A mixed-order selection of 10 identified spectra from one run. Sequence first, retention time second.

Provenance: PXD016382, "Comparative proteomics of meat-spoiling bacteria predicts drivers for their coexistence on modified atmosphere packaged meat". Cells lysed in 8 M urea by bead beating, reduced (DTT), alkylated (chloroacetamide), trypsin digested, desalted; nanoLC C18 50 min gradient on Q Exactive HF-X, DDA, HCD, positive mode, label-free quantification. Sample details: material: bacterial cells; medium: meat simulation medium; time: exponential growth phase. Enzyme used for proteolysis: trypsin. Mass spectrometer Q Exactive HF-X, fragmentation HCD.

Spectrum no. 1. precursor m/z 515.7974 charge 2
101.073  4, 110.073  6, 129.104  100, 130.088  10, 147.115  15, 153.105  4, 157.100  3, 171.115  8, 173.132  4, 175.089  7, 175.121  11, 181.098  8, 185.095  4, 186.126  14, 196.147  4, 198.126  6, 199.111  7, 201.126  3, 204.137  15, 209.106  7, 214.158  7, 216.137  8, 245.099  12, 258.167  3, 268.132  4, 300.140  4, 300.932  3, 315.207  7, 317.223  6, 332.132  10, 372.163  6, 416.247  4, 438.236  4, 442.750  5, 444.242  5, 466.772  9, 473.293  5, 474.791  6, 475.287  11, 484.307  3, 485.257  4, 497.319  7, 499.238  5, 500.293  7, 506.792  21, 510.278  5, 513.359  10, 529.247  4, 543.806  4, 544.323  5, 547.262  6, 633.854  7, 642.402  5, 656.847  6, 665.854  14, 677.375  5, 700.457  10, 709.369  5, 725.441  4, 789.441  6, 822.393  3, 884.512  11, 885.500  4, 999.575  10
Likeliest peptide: QIM(ox)EPLRK
Reliability: 0.99
Assigned peaks: 101.073 is a1 | 130.088 is y1-NH3 | 147.115 is y1 | 214.158 is a2 | 372.163 is b3-NH3 | 442.750 is y7-H2O²⁺ | 506.792 is precursor-H2O²⁺ | 513.359 is y4 | 642.402 is y5 | 789.441 is y6 | 884.512 is y7-H2O | 885.500 is y7-NH3
RT (min): 27.1

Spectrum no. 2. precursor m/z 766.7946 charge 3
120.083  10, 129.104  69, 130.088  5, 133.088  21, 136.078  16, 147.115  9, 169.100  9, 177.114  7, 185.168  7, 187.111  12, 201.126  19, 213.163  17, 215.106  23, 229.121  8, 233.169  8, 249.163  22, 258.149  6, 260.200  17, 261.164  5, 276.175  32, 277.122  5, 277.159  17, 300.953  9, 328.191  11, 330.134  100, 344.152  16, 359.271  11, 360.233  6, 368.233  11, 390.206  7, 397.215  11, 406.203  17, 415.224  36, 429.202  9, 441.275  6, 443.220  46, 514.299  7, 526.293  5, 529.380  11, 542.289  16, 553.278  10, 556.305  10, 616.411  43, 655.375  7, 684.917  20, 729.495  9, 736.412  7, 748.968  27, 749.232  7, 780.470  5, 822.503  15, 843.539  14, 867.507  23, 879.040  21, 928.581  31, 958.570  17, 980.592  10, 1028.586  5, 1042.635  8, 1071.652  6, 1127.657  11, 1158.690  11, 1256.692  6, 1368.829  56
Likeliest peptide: VDDIVLFKPLSLDNISGIVLK
Reliability: 0.99
Assigned peaks: 120.083 is imm. F | 129.104 is y1-H2O | 130.088 is y1-NH3 | 147.115 is y1 | 185.168 is internal-IV-CO | 187.111 is a2 | 201.126 is internal-LS | 213.163 is internal-IV | 215.106 is b2 | 229.121 is internal-DI | 233.169 is internal-LF-CO | 258.149 is internal-ISG | 260.200 is y2 | 261.164 is internal-LF | 276.175 is internal-FK | 328.191 is internal-DIV | 330.134 is b3 | 344.152 is internal-DDI | 359.271 is y3 | 360.233 is internal-VLF | 415.224 is a4 | 441.275 is internal-DIVL | 443.220 is b4 | 514.299 is b9²⁺ | 526.293 is internal-PLSLD | 529.380 is y5 | 542.289 is b5 | 616.411 is y6 | 655.375 is b6 | 684.917 is y13²⁺ | 729.495 is y7 | 748.968 is y14²⁺ | 822.503 is y15²⁺ | 843.539 is y8 | 879.040 is y16²⁺ | 928.581 is y17²⁺ | 958.570 is y9 | 1042.635 is y19²⁺ | 1071.652 is y10 | 1158.690 is y11 | 1368.829 is y13
RT (min): 65.7

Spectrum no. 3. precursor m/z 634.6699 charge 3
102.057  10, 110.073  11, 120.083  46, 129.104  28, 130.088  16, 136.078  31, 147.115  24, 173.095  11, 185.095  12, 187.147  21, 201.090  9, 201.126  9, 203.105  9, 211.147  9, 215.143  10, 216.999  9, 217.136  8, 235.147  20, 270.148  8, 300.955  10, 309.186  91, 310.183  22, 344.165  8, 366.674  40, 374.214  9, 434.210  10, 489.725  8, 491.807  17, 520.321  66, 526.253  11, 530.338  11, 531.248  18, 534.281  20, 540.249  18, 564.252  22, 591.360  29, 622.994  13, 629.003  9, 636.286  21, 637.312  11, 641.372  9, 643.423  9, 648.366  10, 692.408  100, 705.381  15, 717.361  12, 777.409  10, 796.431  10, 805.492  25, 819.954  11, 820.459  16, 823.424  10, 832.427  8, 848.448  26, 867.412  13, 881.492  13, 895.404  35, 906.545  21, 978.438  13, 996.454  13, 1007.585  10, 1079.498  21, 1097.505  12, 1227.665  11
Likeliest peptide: YREDAPYTTITAPLYK
Reliability: 0.99
Assigned peaks: 102.057 is imm. E | 129.104 is y1-H2O | 130.088 is y1-NH3 | 136.078 is imm. Y | 147.115 is y1 | 173.095 is internal-TA | 185.095 is internal-TT-H2O | 187.147 is internal-TI-CO | 203.105 is internal-TT | 211.147 is internal-PL | 215.143 is internal-TI | 270.148 is internal-TAP | 310.183 is y2 | 366.674 is b6²⁺ | 374.214 is internal-PLY | 489.725 is b8-H2O²⁺ | 520.321 is y4 | 540.249 is b9-H2O²⁺ | 564.252 is b4 | 591.360 is y5 | 692.408 is y6 | 805.492 is y7 | 867.412 is a7 | 895.404 is b7 | 906.545 is y8 | 978.438 is b8-H2O | 996.454 is b8 | 1007.585 is y9 | 1079.498 is b9-H2O | 1097.505 is b9
RT (min): 47.4

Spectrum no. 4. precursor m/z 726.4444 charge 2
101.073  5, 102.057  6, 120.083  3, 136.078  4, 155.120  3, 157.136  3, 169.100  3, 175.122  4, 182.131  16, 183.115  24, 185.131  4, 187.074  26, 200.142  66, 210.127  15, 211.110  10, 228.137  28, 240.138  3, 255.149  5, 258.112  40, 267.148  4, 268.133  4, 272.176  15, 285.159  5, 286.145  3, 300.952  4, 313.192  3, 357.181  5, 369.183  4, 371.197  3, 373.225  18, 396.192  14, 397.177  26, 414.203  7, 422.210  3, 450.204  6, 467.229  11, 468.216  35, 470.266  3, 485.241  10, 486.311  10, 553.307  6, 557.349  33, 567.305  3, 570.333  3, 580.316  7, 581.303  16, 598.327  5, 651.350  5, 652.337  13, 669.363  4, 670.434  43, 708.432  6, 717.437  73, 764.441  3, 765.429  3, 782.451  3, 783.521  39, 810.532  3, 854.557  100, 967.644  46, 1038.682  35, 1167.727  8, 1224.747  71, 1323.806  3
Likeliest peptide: QVGEAIAILALTPR
Reliability: 0.99
Assigned peaks: 101.073 is a1 | 102.057 is imm. E | 157.136 is internal-AI-CO | 175.122 is y1 | 185.131 is internal-AI | 187.074 is internal-GE | 200.142 is a2 | 210.127 is b2-H2O | 211.110 is b2-NH3 | 228.137 is b2 | 255.149 is y2-NH3 | 258.112 is internal-GEA | 267.148 is b3-H2O | 268.133 is b3-NH3 | 272.176 is y2 | 285.159 is b3 | 286.145 is internal-VGE | 357.181 is internal-VGEA | 371.197 is internal-GEAI | 373.225 is y3 | 396.192 is b4-H2O | 397.177 is b4-NH3 | 414.203 is b4 | 467.229 is b5-H2O | 468.216 is b5-NH3 | 485.241 is b5 | 486.311 is y4 | 557.349 is y5 | 570.333 is a6 | 580.316 is b6-H2O | 581.303 is b6-NH3 | 598.327 is b6 | 651.350 is b7-H2O | 652.337 is b7-NH3 | 669.363 is b7 | 670.434 is y6 | 717.437 is precursor-H2O²⁺ | 764.441 is b8-H2O | 765.429 is b8-NH3 | 782.451 is b8 | 783.521 is y7 | 854.557 is y8 | 967.644 is y9 | 1038.682 is y10 | 1167.727 is y11 | 1224.747 is y12 | 1323.806 is y13
RT (min): 60.4

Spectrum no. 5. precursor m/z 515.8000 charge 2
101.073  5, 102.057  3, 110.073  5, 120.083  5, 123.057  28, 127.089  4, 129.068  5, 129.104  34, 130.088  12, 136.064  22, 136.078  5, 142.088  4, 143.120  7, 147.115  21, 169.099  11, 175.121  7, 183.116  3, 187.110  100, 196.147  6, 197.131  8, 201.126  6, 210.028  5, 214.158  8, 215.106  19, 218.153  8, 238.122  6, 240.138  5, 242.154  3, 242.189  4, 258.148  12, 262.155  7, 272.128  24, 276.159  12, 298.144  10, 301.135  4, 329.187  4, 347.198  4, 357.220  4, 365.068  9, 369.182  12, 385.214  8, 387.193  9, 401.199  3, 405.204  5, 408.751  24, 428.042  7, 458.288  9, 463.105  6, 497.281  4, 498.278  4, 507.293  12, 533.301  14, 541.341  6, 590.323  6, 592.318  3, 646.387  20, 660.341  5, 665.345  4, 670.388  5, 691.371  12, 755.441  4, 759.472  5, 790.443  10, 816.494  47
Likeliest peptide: DVGLIKEEK
Reliability: 0.99
Assigned peaks: 102.057 is imm. E | 129.104 is y1-H2O | 130.088 is y1-NH3 | 147.115 is y1 | 187.110 is a2 | 215.106 is b2 | 242.189 is internal-IK | 258.148 is y2-H2O | 272.128 is b3 | 276.159 is y2 | 357.220 is a4 | 385.214 is b4 | 387.193 is y3-H2O | 405.204 is y3 | 408.751 is y7²⁺ | 458.288 is y8²⁺ | 533.301 is y4 | 646.387 is y5 | 755.441 is b7 | 759.472 is y6 | 816.494 is y7
RT (min): 33.5

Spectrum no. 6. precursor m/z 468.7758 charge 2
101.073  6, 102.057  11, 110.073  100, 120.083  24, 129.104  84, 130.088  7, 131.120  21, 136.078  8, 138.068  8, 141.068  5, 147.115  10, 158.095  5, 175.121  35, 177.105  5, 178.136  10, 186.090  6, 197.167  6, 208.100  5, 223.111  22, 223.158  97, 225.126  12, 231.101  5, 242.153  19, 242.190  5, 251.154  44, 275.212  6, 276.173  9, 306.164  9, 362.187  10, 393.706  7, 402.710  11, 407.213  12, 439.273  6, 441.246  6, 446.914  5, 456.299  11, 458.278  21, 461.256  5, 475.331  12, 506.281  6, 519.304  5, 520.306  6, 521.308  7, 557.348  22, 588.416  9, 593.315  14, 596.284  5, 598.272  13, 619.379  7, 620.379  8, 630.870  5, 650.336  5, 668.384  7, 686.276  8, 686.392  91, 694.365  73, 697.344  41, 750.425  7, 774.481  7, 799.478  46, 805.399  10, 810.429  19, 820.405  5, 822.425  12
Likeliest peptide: HIETPLAR
Reliability: 0.99
Assigned peaks: 102.057 is imm. E | 110.073 is imm. H | 158.095 is y1-NH3 | 175.121 is y1 | 223.158 is a2 | 231.101 is internal-ET | 251.154 is b2 | 362.187 is b3-H2O | 439.273 is y4-NH3 | 456.299 is y4 | 557.348 is y5 | 668.384 is y6-H2O | 686.392 is y6 | 799.478 is y7
RT (min): 31.6

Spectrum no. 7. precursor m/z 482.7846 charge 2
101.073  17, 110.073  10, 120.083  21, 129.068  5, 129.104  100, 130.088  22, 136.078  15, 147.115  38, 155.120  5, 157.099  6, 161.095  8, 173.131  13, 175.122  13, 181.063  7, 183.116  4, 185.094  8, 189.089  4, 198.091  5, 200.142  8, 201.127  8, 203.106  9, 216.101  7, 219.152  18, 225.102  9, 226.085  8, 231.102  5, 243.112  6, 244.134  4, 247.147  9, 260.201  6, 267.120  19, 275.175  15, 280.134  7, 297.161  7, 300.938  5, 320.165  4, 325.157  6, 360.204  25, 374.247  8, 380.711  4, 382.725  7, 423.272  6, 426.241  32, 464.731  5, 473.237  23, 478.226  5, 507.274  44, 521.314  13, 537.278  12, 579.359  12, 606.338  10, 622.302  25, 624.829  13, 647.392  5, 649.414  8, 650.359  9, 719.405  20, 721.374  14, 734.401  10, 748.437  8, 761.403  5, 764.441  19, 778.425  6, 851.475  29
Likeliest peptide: LSDKFVGAK
Reliability: 0.99
Assigned peaks: 120.083 is imm. F | 129.104 is y1-H2O | 130.088 is y1-NH3 | 147.115 is y1 | 173.131 is a2 | 183.116 is b2-H2O | 200.142 is y2-H2O | 201.127 is b2 | 275.175 is y3 | 374.247 is y4 | 382.725 is y7²⁺ | 426.241 is y8²⁺ | 521.314 is y5 | 649.414 is y6 | 764.441 is y7 | 851.475 is y8
RT (min): 30.7

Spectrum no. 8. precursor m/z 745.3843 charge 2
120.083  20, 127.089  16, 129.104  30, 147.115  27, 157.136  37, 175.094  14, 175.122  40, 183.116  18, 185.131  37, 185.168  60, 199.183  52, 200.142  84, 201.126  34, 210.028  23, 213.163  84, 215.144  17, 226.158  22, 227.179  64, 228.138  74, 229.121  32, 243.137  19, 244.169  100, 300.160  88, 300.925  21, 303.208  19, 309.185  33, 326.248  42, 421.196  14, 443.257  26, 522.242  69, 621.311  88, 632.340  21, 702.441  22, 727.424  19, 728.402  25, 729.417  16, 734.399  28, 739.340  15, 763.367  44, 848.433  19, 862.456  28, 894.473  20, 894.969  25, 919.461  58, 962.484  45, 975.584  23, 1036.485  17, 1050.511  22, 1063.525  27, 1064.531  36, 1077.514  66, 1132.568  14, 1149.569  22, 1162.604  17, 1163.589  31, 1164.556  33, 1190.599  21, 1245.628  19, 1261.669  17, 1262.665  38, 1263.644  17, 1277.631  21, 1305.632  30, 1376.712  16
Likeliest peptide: LADLDNNIVTMDR
Reliability: 0.99
Assigned peaks: 157.136 is a2 | 175.122 is y1 | 185.131 is b2 | 300.160 is b3 | 421.196 is y3 | 522.242 is y4 | 621.311 is y5 | 734.399 is y6 | 739.340 is b7-NH3 | 848.433 is y7 | 962.484 is y8 | 1077.514 is y9 | 1190.599 is y10 | 1305.632 is y11
Looks chimeric with: IVINMGVGDATSNAK [z=2] - 147.115 is y1 | 213.163 is b2 | 326.248 is b3 | 727.424 is b7 | 763.367 is y8 | 919.461 is y10 | 1277.631 is y13
RT (min): 48.5

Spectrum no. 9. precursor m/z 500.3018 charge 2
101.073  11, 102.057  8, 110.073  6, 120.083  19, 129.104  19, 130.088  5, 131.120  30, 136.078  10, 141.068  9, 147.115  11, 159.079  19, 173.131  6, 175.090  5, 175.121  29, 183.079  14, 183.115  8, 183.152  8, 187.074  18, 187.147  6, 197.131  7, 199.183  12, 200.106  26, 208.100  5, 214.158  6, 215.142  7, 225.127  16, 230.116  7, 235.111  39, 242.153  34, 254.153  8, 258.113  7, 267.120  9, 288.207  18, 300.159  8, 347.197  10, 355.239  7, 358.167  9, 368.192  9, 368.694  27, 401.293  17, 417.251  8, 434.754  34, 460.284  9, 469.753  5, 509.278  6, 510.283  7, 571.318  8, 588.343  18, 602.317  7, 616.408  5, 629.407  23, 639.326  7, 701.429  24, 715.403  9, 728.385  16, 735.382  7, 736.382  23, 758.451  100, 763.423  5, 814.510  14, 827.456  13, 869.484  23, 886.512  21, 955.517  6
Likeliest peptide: IQEEVLIR
Reliability: 0.99
Assigned peaks: 101.073 is imm. Q | 102.057 is imm. E | 175.121 is y1 | 214.158 is a2 | 225.127 is b2-NH3 | 242.153 is b2 | 288.207 is y2 | 358.167 is internal-EEV | 401.293 is y3 | 434.754 is y7-H2O²⁺ | 629.407 is y5 | 758.451 is y6 | 869.484 is y7-NH3 | 886.512 is y7
RT (min): 42.1

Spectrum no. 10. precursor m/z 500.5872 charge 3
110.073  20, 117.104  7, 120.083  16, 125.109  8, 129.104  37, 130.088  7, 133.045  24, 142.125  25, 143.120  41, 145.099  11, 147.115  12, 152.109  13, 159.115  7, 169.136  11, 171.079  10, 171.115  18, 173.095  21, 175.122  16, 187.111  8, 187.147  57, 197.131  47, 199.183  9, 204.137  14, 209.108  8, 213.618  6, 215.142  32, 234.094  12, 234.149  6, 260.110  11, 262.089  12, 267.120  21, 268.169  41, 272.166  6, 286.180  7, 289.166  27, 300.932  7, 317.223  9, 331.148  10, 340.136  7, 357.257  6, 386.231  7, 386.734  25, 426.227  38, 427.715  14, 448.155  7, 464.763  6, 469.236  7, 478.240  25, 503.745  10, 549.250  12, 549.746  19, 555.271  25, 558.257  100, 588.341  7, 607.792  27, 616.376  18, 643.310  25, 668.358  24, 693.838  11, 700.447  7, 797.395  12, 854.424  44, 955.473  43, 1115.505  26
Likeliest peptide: LTAVC(cam)TGELEHGGR
Reliability: 0.99
Assigned peaks: 110.073 is imm. H | 133.045 is imm. C(cam) | 143.120 is internal-AV-CO | 145.099 is internal-TA-CO | 171.115 is internal-AV | 173.095 is internal-TA | 175.122 is y1 | 187.147 is a2 | 197.131 is b2-H2O | 213.618 is y4²⁺ | 215.142 is b2 | 234.094 is internal-C(cam)T-CO | 260.110 is internal-VC(cam) | 262.089 is internal-C(cam)T | 268.169 is b3-H2O | 272.166 is internal-TAV | 286.180 is b3 | 289.166 is y3 | 331.148 is internal-AVC(cam) | 426.227 is y4 | 427.715 is y8²⁺ | 448.155 is internal-C(cam)TGE | 469.236 is y9-H2O²⁺ | 478.240 is y9²⁺ | 549.250 is y10-H2O²⁺ | 549.746 is y10-NH3²⁺ | 555.271 is y5 | 558.257 is y10²⁺ | 607.792 is y11²⁺ | 643.310 is y12²⁺ | 668.358 is y6 | 693.838 is y13²⁺ | 797.395 is y7 | 854.424 is y8 | 955.473 is y9 | 1115.505 is y10
RT (min): 35.2